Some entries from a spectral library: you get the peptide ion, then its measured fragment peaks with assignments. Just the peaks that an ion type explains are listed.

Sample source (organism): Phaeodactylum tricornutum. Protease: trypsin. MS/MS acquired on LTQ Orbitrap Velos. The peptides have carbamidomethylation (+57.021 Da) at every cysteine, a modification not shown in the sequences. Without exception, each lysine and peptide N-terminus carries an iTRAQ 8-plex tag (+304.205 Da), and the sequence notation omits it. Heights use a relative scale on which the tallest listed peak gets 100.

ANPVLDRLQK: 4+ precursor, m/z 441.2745
169.133/10 int(PV-CO)
197.129/3 int(PV)
305.209/8 tag ion
348.249/2 a(1)
376.246/25 b(1)
424.782/6 y(4)^2
424.935/24 y(8)^3
437.018/4 p-NH3^4
451.315/18 y(1)
462.297/2 a(2)
482.296/13 y(5)^2
490.289/56 b(2)
538.838/100 y(6)^2
579.375/2 y(2)
588.373/28 y(7)^2
636.899/31 y(8)^2
How sure: secure

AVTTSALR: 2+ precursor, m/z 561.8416
112.087/13 immonium R-NH3
175.119/100 y(1)
271.176/19 y(2)-NH3
272.159/7 int(SAL)
288.203/6 y(2)
305.209/18 tag ion
342.216/8 y(3)-NH3
348.252/6 a(1)
376.247/92 b(1)
446.271/13 y(4)
447.320/10 a(2)
475.316/38 b(2)
547.315/13 y(5)
576.363/9 b(3)
648.367/26 y(6)
746.430/9 b(5)-H2O
747.438/32 y(7)
764.447/6 b(5)
817.470/7 b(6)-H2O
835.479/8 b(6)
How sure: secure